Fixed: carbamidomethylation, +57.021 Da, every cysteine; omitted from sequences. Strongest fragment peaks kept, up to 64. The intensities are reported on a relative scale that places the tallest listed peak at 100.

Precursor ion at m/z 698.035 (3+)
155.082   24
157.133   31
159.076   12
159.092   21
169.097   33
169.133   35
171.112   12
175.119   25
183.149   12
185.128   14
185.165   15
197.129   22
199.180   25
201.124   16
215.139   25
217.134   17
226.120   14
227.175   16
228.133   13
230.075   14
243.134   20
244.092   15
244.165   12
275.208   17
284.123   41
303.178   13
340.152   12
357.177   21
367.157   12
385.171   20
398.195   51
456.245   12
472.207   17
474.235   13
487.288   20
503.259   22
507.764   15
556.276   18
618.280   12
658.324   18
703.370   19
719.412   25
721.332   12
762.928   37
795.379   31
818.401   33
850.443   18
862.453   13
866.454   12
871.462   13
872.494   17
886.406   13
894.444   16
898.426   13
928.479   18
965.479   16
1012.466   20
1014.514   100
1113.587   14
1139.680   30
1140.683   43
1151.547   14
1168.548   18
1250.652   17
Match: IAPSCSLLHVPVSLDAEQR
Confidence: confident
PTMs: only the fixed ones
Molecular formula: C90H150N26O29S
Explained intensity: 27%
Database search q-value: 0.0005
From protein: 5-methyltetrahydropteroyltriglutamate--homocysteine methyltransferase (metE, Q1LEK0)
Protein positions: 323-341
Taxon: Cupriavidus metallidurans
Observed mass: 2091.083 Da
Cleavage: one end was not made by the enzyme
Peak annotations:
1014.514  y9
818.401  y7
157.133  a2
175.119  y1
503.259  y4
357.177  y6-H2O^2
658.324  int. PSCSLL
1250.652  y11
507.764  y9^2
1113.587  y10
185.128  b2
474.235  int. CSLL
862.453  y15^2
303.178  y2
618.280  y5

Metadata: The material is from Cupriavidus metallidurans CH34. Experimental condition: medium: Tris-buffered mineral salt medium with sodium gluconate. The protein sample was treated with trypsin for digestion. Acquisition: HCD on Orbitrap Exploris 480.